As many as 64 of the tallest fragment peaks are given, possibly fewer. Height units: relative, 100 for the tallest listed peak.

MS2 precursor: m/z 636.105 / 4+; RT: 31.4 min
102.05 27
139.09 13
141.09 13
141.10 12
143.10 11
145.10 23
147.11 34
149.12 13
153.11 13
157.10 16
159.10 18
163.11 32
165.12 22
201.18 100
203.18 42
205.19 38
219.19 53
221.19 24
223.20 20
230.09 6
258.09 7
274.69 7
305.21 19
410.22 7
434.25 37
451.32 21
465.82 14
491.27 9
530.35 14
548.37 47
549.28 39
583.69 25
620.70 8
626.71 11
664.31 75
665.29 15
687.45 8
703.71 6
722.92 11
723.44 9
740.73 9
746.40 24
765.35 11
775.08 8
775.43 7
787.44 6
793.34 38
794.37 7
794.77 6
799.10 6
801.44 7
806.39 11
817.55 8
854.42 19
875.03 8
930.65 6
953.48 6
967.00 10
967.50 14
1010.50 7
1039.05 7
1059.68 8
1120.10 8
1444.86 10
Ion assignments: 451.32 [y1 +K(+304.21)], 548.37 [y2 +P], 274.69 [y2²⁺], 817.55 [y4 +LR], 465.82 [y5²⁺ +I], 1059.68 [y6 +E], 530.35 [y6²⁺], 875.03 [y9²⁺ +PC(+57.02)K(+304.21)], 583.69 [y9³⁺], 626.71 [y10³⁺ +E], 434.25 [b1 +(+304.21)-E], 549.28 [b2 +D], 664.31 [b3 +D], 793.34 [b4 +E], 806.39 [b8²⁺], 687.45 [y3-NH3], 854.42 [b9-NH3²⁺], 102.05 [Imm-E], 305.21 [intact tag]
Sequence: (+304.21)-EDDEPC(+57.02)K(+304.21)EILRPK(+304.21) (prob. 0.99)
Elemental formula: C89[13C]21H185N28[15N]3O34S; Calculated monoisotopic mass: 2540.4037 Da; Neutral mass: 2540.391 Da; Stretches of unproven order: P5-K7, L10-R11

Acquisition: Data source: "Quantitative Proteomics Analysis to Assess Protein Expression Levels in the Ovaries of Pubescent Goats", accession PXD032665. The specimen is from Capra hircus. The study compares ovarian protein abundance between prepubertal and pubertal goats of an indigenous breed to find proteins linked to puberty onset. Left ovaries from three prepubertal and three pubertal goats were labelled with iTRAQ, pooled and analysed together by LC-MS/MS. Sample details: strain: Anhui white goat; material: ovary; itraq mix: prepubertal and pubertal ovaries. Proteins were digested with trypsin. Note that the instrument was Q Exactive HF.